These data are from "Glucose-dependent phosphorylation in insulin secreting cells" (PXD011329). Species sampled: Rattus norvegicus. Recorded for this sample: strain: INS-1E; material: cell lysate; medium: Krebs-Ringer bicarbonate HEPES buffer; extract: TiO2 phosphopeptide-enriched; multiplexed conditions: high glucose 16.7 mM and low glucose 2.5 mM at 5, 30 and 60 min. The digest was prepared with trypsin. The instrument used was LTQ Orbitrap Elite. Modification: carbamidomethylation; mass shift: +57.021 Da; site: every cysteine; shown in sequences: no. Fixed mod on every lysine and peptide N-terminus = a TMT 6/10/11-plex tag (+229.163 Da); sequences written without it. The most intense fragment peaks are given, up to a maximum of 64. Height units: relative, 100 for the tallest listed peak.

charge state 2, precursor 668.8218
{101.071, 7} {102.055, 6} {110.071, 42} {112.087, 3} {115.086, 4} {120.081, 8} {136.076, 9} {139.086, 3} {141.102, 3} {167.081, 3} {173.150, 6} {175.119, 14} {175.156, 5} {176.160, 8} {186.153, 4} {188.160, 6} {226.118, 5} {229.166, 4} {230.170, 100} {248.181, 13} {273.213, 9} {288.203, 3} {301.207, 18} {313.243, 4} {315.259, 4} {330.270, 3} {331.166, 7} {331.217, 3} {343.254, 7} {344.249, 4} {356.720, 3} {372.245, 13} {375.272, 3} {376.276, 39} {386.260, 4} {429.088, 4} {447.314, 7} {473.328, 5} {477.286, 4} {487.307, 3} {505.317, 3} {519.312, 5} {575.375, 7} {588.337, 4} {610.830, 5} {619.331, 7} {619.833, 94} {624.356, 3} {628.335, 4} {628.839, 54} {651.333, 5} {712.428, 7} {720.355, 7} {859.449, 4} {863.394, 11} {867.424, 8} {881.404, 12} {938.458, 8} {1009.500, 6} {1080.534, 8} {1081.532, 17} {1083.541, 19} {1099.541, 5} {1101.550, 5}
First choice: AAFS[+79.9663]CDK
Reliability: 0.99
Other contenders: none in contention
Formula: C49[13C]8H92N11[15N]2O19PS
Calculated mass: 1335.6300 Da
Precursor mass error: -0.7 ppm
Bond coverage: 5 of 6
Neutral mass: 1335.629 Da
Residues the ladder does not order: C5-D6
Assigned peaks: 120.081 is imm F; 230.170 is tag ion; 273.213 is a1; 301.207 is b1; 344.249 is a2; 372.245 is b2; 376.276 is y1; 519.312 is b3; 588.337 is b4-H3PO4; 619.833 is precursor-H3PO4²⁺; 651.333 is y3; 720.355 is y4-H3PO4; 863.394 is b6-H3PO4; 867.424 is y5-H3PO4; 938.458 is y6-H3PO4